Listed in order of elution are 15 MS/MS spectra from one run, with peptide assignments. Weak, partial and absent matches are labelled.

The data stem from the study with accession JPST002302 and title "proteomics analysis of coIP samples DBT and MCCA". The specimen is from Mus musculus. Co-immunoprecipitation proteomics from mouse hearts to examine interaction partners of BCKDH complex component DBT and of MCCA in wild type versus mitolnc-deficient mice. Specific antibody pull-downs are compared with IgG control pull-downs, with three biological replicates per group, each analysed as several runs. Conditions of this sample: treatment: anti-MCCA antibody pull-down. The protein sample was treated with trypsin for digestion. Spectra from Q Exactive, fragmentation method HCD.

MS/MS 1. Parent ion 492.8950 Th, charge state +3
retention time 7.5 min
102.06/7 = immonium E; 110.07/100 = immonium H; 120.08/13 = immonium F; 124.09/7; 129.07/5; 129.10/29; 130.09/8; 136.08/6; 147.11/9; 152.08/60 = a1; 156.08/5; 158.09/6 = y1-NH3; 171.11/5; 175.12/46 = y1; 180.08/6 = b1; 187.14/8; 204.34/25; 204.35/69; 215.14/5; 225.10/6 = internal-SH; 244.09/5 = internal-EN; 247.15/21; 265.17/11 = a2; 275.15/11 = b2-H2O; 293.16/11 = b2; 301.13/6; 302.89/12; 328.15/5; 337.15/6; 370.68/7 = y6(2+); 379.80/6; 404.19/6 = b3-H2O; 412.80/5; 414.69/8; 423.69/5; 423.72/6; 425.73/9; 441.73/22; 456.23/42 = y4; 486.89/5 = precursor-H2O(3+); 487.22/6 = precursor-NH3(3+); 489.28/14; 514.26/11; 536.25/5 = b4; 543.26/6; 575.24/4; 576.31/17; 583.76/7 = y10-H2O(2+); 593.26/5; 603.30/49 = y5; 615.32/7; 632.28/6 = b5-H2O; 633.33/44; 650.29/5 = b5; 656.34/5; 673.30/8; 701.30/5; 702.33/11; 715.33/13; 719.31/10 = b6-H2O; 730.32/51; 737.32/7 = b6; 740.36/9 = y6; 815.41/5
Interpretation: [Acetyl]-HLENNSHFGSHR
ID confidence: 85%
Share of listed intensity explained: 48%
Order not fixed by the main ion series: E3-N4, G9-H11

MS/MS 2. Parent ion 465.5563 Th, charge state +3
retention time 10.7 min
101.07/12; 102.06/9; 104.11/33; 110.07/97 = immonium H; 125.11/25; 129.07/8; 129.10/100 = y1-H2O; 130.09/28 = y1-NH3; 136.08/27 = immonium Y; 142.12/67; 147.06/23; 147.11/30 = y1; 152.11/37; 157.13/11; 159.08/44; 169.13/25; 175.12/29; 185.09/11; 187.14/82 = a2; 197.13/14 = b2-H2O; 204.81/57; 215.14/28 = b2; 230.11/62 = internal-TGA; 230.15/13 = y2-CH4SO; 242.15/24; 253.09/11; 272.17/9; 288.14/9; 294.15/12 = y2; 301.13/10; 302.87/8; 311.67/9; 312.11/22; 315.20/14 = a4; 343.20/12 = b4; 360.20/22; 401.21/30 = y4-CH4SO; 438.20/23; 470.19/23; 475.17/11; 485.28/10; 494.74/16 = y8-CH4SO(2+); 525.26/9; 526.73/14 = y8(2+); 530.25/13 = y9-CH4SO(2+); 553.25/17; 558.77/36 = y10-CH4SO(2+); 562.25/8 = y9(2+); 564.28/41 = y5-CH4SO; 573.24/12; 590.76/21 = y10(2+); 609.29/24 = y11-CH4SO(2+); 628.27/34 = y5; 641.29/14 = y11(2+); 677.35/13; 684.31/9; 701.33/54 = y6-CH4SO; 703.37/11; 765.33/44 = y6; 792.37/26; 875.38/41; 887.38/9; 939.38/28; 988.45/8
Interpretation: LTGAVM[Carbamidomethyl]HYGNM[Oxidation]K
ID confidence: 70%

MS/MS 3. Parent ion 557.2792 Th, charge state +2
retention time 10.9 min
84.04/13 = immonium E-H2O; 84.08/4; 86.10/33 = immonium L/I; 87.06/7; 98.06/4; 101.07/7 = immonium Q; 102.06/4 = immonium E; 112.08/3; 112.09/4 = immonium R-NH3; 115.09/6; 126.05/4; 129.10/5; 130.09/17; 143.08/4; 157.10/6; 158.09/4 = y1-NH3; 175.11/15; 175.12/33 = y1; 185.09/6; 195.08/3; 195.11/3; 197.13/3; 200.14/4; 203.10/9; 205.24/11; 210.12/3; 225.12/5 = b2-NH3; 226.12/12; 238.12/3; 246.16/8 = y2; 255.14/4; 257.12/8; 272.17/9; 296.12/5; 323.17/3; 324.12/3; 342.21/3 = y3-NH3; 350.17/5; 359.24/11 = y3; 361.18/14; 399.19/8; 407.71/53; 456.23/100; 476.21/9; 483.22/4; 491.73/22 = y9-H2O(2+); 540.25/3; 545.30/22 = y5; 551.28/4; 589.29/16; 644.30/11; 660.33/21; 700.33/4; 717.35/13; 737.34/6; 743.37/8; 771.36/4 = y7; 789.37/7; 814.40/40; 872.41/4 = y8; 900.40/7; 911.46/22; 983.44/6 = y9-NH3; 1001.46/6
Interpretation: LQTEN[Ammonia-loss]GELAR
ID confidence: 55%
Next best: LQ[Ammonia-loss]TENGELAR, 20%
The doubt is over which residue is modified.

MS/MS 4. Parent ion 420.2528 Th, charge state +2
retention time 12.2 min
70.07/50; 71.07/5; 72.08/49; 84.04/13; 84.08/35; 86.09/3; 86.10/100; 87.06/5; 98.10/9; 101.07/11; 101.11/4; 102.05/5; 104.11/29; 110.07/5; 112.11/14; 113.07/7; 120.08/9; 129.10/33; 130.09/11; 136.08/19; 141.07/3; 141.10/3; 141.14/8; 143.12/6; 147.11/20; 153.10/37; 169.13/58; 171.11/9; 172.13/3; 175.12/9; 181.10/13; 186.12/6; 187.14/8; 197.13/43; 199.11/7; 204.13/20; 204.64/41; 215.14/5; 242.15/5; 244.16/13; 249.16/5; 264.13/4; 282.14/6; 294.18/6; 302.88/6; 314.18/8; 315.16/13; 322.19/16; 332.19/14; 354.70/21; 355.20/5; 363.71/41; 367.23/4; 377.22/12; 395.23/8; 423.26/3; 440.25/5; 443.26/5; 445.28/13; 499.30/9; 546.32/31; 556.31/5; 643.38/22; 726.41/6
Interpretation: unidentified

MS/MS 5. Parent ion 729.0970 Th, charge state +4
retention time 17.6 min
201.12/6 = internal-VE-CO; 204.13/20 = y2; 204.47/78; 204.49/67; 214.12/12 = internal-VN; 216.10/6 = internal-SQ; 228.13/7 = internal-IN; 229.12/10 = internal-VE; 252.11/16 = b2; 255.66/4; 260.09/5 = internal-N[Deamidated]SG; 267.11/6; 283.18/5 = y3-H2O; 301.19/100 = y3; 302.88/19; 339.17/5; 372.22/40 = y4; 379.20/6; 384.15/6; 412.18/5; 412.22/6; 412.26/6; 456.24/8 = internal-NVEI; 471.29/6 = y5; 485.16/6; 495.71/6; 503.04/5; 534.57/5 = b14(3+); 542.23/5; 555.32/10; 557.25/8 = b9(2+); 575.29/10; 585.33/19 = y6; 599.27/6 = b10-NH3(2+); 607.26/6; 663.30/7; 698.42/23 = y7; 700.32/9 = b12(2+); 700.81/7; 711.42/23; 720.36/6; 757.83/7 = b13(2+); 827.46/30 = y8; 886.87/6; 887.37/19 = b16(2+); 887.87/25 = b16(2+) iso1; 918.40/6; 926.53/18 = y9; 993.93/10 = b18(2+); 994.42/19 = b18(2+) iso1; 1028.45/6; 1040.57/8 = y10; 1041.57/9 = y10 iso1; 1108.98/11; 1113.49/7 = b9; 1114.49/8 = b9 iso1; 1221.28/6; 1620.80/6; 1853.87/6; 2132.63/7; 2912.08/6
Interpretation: NHKEEM[Oxidation]SQLTGQN[Deamidated]SGDVNVEINVAPGK as its M+1 isotope
ID confidence: 85%
Share of listed intensity explained: 57%
Order not fixed by the main ion series: N1-H2, K3-L9, T10-Q12, G15-D16, G26-K27

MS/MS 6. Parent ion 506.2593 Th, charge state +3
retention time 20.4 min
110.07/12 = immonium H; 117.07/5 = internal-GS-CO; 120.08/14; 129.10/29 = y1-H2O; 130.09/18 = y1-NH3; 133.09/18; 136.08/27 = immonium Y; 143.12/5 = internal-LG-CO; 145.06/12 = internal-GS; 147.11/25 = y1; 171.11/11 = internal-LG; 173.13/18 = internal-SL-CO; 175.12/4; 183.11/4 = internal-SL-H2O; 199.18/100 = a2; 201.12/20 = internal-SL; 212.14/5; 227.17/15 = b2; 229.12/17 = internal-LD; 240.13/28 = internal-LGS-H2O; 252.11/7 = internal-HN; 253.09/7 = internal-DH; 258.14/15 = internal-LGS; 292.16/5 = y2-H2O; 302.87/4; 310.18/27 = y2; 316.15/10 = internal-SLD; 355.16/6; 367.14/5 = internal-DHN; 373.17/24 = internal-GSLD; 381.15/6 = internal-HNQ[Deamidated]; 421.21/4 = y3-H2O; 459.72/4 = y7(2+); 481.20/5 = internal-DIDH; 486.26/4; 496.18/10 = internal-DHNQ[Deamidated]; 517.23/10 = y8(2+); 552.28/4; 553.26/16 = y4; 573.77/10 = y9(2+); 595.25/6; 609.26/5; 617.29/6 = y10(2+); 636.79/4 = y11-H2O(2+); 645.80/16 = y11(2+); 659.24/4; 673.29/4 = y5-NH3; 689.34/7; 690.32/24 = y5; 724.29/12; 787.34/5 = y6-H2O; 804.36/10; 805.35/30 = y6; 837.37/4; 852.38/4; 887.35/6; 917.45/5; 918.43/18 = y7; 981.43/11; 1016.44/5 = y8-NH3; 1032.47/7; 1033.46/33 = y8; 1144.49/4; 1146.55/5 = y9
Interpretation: LLGSLDIDHNQ[Deamidated]YK
ID confidence: 60%
Next best: LLGSLDIDHN[Deamidated]QYK, 35%
The doubt is over which residue is modified.

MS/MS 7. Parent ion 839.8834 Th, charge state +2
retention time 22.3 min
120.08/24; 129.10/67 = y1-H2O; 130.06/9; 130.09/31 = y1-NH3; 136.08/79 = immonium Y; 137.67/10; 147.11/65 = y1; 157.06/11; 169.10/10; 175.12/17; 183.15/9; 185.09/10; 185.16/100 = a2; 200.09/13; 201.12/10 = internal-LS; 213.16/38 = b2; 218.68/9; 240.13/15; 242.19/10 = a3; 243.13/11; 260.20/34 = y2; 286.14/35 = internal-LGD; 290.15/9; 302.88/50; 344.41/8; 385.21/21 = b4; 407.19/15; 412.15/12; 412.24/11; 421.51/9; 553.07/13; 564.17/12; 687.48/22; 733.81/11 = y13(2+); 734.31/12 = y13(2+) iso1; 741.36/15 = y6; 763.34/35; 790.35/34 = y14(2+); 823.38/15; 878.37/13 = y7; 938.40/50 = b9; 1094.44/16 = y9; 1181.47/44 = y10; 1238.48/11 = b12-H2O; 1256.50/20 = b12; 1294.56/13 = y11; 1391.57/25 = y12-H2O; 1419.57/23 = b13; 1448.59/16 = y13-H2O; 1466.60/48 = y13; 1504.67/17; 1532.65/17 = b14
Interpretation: VLGDLSSEDGC[Carbamidomethyl]TYLK + a sodium ion in place of a proton (+21.982 Da) (site open)
ID confidence: 90%

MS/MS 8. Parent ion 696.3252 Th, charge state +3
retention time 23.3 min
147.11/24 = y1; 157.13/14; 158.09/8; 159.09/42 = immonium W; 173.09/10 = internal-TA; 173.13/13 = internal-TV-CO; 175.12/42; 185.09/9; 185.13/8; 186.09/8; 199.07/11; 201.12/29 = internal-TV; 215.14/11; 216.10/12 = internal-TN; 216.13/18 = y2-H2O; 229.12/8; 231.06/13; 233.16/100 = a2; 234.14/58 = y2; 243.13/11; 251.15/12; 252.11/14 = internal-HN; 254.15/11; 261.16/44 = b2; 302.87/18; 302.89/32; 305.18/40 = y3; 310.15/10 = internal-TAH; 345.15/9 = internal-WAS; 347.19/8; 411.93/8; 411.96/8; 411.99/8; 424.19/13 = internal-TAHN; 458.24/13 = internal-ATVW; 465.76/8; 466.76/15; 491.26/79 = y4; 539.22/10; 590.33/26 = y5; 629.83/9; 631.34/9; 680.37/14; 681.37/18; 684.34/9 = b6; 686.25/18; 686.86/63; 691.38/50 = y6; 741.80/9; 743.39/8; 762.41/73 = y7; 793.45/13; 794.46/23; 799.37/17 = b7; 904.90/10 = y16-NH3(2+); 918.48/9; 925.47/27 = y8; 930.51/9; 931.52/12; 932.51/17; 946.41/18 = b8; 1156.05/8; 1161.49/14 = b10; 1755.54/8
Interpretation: LFTAHNN[Deamidated]M[Oxidation]TNYATVWASK as its M+1 isotope
ID confidence: 90%
Share of listed intensity explained: 59%
Order not fixed by the main ion series: L1-F2, T3-N6, T9-N10

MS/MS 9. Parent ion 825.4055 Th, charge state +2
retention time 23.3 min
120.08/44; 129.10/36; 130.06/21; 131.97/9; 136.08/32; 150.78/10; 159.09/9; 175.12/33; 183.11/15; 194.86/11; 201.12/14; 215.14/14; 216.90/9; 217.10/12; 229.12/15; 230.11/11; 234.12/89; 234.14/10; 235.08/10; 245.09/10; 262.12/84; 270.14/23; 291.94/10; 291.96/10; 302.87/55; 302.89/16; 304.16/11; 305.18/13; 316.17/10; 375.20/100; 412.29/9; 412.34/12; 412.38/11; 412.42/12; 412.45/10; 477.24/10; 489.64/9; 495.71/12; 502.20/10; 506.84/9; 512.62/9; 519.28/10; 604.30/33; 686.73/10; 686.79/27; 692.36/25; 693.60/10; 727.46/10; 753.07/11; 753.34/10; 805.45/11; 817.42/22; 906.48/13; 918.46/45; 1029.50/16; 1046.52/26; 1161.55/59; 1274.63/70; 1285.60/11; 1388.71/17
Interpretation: unidentified

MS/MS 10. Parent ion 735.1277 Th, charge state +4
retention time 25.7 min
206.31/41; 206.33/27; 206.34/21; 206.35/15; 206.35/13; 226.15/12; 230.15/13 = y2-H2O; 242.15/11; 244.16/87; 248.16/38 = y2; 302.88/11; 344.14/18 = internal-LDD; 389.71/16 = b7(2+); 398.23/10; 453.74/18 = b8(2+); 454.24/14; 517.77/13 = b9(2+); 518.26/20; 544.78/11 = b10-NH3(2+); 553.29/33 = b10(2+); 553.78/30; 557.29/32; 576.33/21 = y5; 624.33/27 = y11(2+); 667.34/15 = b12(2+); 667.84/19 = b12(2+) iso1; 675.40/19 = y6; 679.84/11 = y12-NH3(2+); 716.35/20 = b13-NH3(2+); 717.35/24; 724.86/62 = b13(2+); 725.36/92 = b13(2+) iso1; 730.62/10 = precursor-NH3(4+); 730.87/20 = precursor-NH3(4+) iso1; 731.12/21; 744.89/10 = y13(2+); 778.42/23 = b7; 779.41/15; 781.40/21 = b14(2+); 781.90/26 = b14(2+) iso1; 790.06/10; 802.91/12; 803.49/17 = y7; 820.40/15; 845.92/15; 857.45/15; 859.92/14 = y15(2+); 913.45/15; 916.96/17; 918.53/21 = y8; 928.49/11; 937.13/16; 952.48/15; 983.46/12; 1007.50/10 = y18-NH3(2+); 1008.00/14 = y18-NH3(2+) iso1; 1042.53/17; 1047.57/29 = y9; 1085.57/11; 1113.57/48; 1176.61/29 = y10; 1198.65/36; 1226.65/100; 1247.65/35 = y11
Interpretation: KALQEAHQQALDDLQAEEDKVNTLTK as its M+1 isotope
ID confidence: 70%
Next best: KALQEAHQQALDDLQ[Deamidated]AEEDKVNTLTK, 10%

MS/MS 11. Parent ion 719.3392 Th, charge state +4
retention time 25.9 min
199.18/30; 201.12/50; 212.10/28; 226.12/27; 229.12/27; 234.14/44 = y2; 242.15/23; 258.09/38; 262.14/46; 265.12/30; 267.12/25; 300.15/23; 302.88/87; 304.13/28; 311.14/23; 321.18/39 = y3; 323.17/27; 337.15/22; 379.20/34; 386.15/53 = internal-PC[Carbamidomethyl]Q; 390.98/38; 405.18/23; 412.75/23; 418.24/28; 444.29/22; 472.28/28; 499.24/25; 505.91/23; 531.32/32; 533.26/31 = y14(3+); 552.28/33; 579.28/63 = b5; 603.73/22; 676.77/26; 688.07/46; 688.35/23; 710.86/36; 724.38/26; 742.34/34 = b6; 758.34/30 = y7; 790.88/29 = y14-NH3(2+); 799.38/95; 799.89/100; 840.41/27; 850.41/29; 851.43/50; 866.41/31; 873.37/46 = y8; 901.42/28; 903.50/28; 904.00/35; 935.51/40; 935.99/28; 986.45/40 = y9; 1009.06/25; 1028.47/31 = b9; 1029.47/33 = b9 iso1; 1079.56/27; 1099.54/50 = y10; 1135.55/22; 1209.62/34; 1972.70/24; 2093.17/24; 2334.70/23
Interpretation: KYESAYGTQFTPC[Carbamidomethyl]QLLLDHAN[Deamidated]NSSK as its M+1 isotope
ID confidence: 65%
Next best: KYESAYGTQFTPC[Carbamidomethyl]Q[Deamidated]LLLDHANN[Deamidated]SSK, 20%

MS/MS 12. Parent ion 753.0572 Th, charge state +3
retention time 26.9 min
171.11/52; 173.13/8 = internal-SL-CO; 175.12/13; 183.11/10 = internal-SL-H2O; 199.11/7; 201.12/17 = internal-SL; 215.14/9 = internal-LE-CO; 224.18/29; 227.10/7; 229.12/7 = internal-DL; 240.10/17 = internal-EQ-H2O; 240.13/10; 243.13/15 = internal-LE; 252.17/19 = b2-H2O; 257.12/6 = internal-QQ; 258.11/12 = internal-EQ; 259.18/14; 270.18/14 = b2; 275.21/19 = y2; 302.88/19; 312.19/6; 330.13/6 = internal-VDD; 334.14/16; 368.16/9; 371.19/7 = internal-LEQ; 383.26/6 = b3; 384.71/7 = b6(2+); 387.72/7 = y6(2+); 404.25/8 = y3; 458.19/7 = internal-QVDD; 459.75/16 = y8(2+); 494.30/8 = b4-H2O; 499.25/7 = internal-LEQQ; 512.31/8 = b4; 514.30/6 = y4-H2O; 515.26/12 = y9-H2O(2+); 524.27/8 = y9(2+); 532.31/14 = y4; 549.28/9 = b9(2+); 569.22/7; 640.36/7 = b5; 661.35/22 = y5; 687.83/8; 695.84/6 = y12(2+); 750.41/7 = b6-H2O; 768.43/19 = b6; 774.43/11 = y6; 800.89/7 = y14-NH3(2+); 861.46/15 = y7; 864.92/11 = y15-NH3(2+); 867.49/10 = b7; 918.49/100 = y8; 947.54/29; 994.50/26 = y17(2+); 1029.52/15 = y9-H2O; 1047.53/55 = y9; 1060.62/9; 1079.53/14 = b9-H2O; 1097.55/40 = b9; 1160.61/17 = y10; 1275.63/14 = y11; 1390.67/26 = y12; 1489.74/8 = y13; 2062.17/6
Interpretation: [Acetyl]-VKLEQQVDDLEGSLEQEKK
ID confidence: 90%
Share of listed intensity explained: 75%
Order not fixed by the main ion series: V1-K2

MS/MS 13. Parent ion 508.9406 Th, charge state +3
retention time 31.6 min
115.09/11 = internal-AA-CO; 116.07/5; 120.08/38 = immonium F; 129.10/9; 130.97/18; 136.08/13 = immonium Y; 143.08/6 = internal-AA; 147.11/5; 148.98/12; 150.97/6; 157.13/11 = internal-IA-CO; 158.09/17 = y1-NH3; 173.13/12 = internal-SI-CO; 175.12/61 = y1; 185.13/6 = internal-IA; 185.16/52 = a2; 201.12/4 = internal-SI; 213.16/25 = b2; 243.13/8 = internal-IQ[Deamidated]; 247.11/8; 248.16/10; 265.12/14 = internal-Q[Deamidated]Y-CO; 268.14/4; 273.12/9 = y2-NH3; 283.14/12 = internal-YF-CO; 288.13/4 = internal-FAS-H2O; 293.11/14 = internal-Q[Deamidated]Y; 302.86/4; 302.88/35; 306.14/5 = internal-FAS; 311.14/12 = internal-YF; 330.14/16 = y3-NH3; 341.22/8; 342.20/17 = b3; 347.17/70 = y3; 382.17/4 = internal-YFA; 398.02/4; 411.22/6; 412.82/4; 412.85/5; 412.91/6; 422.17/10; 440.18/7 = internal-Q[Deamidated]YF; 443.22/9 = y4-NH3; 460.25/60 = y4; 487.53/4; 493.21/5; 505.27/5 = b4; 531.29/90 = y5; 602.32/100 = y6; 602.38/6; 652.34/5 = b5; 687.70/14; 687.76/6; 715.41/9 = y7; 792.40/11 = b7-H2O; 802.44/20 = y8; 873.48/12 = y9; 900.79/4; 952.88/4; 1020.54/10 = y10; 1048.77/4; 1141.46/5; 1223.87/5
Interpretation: VIQ[Deamidated]YFASIAAIGDR
ID confidence: 98%
Share of listed intensity explained: 78%
Order not fixed by the main ion series: V1-I2, G12-D13

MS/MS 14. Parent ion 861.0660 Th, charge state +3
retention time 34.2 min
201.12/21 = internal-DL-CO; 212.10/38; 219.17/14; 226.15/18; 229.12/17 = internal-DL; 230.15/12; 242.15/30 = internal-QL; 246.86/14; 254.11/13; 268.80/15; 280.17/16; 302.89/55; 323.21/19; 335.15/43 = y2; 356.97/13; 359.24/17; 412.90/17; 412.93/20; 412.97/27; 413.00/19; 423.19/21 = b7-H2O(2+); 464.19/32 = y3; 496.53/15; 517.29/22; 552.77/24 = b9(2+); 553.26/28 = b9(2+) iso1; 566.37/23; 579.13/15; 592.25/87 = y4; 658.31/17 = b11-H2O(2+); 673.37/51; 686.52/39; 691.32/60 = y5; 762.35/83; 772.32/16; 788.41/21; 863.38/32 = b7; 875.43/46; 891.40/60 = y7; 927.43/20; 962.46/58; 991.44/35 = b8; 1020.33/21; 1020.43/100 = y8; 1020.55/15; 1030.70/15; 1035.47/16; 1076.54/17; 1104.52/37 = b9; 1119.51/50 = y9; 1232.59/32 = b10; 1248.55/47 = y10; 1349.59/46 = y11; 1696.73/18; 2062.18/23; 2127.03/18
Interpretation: [Acetyl]-KM[Oxidation]ESDLTQLQTEVEEAVQEC[Carbamidomethyl]R
ID confidence: 60%

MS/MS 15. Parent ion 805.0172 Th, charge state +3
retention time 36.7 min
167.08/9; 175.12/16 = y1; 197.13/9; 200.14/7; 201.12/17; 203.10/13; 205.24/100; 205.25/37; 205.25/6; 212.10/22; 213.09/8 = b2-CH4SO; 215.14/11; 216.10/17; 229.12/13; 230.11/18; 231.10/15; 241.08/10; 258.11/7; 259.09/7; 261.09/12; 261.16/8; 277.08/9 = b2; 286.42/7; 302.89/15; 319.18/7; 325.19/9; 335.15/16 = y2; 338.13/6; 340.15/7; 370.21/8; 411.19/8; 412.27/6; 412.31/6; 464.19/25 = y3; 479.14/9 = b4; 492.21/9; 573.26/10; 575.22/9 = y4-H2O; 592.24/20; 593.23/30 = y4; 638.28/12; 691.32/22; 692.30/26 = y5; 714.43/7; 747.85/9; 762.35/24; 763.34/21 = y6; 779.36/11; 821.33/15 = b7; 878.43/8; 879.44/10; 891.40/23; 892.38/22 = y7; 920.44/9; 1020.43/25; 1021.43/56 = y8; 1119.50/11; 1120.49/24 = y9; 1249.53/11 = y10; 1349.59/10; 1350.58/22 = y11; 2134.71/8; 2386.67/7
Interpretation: M[Oxidation]ESDLTQLQ[Deamidated]TEVEEAVQ[Deamidated]EC[Carbamidomethyl]R
ID confidence: 65%
Next best: M[Oxidation]ESDLTQLQTEVEEAVQ[Deamidated]EC[Carbamidomethyl]R as its M+1 isotope, 30%
Either deamidation, or the instrument picked a heavier isotope.